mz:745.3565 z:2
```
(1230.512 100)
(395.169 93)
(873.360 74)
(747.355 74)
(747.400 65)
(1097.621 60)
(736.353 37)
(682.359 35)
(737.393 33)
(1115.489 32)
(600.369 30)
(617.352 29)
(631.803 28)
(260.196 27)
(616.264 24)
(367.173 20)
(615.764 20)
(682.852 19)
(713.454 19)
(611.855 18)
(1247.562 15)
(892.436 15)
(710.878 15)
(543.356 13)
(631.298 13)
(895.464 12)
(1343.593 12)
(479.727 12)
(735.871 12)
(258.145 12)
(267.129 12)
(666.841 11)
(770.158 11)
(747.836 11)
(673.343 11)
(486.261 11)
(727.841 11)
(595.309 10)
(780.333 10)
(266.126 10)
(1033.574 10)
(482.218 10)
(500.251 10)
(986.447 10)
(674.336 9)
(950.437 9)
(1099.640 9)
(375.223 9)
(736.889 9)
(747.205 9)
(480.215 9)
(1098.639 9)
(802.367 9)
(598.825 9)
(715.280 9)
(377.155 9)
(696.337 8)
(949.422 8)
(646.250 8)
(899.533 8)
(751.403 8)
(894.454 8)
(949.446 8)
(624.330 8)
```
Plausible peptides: {"IDRDEEDIEDLK": "favoured, 65%", "IDRDEEDLEDLK": "outside chance, 35%"}
Leucine and isoleucine cannot be told apart here.
Fragment annotation (best match): 260.196 y2 | 375.223 y3 | 486.261 y4-H2O | 500.251 b4 | 615.764 b10++ | 616.264 b10++ 13C | 617.352 y5 | 631.298 y10++ | 736.353 p-H2O++ | 873.360 b7 | 986.447 b8 | 1115.489 b9 | 1230.512 b10 | 1343.593 b11

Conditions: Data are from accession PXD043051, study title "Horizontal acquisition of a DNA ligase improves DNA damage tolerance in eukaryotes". The sample comes from Adineta vaga. Sample details: material: whole animal soluble protein extract. Proteolytic enzyme: trypsin. Instrument: timsTOF Pro.